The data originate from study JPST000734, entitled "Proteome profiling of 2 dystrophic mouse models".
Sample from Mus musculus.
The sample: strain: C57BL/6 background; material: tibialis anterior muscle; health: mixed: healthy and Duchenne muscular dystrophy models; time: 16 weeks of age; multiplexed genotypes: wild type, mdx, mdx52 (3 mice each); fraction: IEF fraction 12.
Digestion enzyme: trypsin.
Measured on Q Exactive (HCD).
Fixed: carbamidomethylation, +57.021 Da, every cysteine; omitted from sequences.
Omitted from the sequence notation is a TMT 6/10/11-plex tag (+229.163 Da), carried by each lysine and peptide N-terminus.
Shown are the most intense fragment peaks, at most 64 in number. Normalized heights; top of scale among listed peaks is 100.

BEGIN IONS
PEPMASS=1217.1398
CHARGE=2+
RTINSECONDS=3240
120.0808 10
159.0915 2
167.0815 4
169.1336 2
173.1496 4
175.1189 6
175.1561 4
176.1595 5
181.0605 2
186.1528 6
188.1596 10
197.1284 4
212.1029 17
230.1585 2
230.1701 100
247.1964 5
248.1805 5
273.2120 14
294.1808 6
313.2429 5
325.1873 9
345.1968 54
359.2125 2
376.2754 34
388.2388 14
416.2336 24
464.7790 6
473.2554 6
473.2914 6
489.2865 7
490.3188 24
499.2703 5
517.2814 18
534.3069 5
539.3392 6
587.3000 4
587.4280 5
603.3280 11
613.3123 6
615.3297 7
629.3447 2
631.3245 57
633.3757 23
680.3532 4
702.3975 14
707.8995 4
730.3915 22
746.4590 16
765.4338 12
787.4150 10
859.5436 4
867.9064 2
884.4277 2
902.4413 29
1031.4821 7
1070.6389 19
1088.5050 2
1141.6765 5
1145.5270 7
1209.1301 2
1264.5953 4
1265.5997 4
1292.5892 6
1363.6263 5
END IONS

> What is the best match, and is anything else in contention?
DATNVGDEGGFAPNILE(me)NK
Conf.: probable, 90%
Alternative assignments: -

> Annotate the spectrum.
{"F immonium": 120.0808, "int PN": 212.1029, "intact tag": 230.1701, "int PNI": 325.1873, "b1": 345.1968, "y1": 376.2754, "a2": 388.2388, "b2": 416.2336, "y2-NH3": 473.2914, "a3": 489.2865, "y2": 490.3188, "b3-H2O": 499.2703, "b3": 517.2814, "a4": 603.3280, "b4-H2O": 613.3123, "b4": 631.3245, "y3": 633.3757, "a5": 702.3975, "b5": 730.3915, "y4": 746.4590, "b6": 787.4150, "y5": 859.5436, "b7-H2O": 884.4277, "b7": 902.4413, "b8": 1031.4821, "y7": 1070.6389, "b9": 1088.5050, "y8": 1141.6765, "b10": 1145.5270, "a11": 1264.5953, "a11 M+1": 1265.5997, "b11": 1292.5892, "b12": 1363.6263}

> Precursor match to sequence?
Calculated m/z: 1217.1367; error: +2.5 ppm.

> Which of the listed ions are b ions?
b1, b2, b3, b4, b5, b6, b7, b8, b9, b10, b11 and b12.

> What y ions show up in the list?
y1, y2, y3, y4, y5, y7 and y8.